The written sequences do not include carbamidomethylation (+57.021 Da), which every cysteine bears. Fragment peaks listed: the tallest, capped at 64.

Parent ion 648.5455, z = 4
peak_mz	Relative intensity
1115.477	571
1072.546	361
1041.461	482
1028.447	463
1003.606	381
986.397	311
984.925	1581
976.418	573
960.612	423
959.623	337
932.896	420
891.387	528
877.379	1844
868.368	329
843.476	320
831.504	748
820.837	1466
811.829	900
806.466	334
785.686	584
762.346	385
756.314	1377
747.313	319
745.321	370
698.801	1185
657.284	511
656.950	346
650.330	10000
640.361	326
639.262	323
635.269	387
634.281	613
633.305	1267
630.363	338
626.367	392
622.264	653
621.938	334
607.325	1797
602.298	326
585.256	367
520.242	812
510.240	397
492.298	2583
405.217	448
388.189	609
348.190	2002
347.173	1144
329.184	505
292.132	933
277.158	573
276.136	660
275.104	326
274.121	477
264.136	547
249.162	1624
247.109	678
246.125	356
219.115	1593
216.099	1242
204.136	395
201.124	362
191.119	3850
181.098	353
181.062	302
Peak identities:
204.136,y2
348.190,y4
520.242,y6
634.281,y7
762.346,y8
891.387,y9
1028.447,y10
1115.477,y11
698.801,y14²⁺
756.314,y15²⁺
820.837,y16²⁺
877.379,y17²⁺
585.256,y17³⁺
984.925,y19²⁺
656.950,y19³⁺
1041.461,y20²⁺
219.115,b2
347.173,b3
510.240,b4
745.321,y8-NH3
747.313,y15-H2O²⁺
811.829,y16-H2O²⁺
868.368,y17-H2O²⁺
932.896,y18-NH3²⁺
976.418,y19-NH3²⁺
191.119,a2
201.124,int LS
216.099,int SQ
249.162,int YL-CO
264.136,int QY-CO
276.136,int FQ
277.158,int YL
292.132,int QY
329.184,int LSQ
405.217,int QYL
657.284,y19³⁺ isotope
First choice: AFQYLSQLEDGSHSHEQNGDGSGK (firm)
PTMs: none; Monoisotopic mass: 2590.1320 Da; Precursor error: +8.0 ppm; Explained intensity: 55%; Bonds covered: 16 of 23; Observed mass: 2590.153 Da; Order not shown by the fragments: A1-F2, S6-Q7, G11-H13, G19-D20, G21-S22, G23-K24

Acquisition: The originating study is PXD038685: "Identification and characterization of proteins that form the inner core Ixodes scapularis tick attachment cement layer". Organisms in this study: Ixodes scapularis and Oryctolagus cuniculus. Conditions of this sample: extract: urea protein extract, trypsin digest. The digesting enzyme was trypsin. MS/MS acquired on Q Exactive HF.